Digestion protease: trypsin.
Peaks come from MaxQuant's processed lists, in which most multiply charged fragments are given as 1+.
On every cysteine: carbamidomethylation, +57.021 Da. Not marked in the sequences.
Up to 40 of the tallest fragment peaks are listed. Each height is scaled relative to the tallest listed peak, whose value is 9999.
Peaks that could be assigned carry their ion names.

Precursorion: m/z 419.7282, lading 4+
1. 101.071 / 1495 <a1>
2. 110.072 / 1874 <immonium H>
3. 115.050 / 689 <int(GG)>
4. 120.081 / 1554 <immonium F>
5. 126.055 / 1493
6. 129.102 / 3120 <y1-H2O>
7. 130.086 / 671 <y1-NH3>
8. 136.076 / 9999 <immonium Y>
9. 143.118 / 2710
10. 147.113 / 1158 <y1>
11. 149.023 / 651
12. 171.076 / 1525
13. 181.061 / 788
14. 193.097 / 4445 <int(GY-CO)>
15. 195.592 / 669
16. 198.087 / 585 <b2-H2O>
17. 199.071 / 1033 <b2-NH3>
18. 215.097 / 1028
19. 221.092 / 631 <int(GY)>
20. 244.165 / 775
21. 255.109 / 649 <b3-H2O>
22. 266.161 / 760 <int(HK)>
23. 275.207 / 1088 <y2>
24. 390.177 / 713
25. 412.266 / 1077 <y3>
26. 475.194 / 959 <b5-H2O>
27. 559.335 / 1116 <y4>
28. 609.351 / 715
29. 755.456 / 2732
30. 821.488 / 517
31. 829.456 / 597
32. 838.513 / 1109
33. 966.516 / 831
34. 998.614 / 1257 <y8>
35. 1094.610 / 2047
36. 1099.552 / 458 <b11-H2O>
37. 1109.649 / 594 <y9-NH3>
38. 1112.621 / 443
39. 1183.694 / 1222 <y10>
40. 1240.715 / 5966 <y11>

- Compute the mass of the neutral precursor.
  1674.884 Da, where the mass equals 4 times (m/z − 1.00728).

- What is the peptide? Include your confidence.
  QSGYGGQTKPIFHKK (confidence 99%)